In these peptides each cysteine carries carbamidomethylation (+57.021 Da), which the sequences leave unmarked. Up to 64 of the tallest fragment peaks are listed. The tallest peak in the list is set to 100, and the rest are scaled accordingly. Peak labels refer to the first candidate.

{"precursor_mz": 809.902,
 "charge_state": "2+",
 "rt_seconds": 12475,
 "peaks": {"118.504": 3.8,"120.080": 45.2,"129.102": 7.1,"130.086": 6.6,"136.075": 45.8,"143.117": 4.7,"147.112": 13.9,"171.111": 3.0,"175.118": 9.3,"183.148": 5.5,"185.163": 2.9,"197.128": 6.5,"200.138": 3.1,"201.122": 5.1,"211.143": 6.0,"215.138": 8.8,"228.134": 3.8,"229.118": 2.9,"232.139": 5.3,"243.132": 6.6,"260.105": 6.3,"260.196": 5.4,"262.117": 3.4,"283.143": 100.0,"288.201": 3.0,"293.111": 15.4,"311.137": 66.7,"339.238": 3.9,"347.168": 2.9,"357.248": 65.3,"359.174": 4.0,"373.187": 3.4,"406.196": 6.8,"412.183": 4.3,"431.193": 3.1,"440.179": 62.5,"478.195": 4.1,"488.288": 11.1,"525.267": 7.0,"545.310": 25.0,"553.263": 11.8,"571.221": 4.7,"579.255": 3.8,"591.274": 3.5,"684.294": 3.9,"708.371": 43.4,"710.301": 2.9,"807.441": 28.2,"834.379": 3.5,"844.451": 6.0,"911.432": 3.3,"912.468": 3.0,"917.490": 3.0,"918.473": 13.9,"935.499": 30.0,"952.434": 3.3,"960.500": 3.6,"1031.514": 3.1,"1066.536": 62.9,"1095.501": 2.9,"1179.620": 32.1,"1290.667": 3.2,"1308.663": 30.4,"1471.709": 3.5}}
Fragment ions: 120.080 is imm. F; 129.102 is y1-H2O; 130.086 is y1-NH3; 136.075 is imm. Y; 147.112 is y1; 183.148 is internal PL-CO; 200.138 is internal QV-CO; 211.143 is internal PL; 215.138 is internal EI-CO; 228.134 is internal QV; 243.132 is internal EI; 260.105 is internal MQ; 260.196 is y2; 283.143 is a2; 293.111 is internal YE; 311.137 is b2; 339.238 is y3-H2O; 357.248 is y3; 359.174 is internal MQV; 373.187 is internal IMQ; 406.196 is internal YEI; 412.183 is a3; 440.179 is b3; 488.288 is y4; 525.267 is a4; 545.310 is y5; 553.263 is b4; 708.371 is y6; 807.441 is y7; 911.432 is b7; 918.473 is y8-NH3; 935.499 is y8; 1066.536 is y9; 1179.620 is y10; 1308.663 is y11
Matches:
1. FYEIMQVYGMPLK (prob. 99%)
PTMs: none
Formula: C77H115N15O19S2
Calculated monoisotopic mass: 1617.7935 Da
Explained intensity: 87%
Bonds covered: 11 of 12
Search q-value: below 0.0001

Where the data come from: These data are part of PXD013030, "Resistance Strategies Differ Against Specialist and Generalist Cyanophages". Digestion enzyme: trypsin. Fragmentation was carried out by HCD, with Q Exactive as the instrument.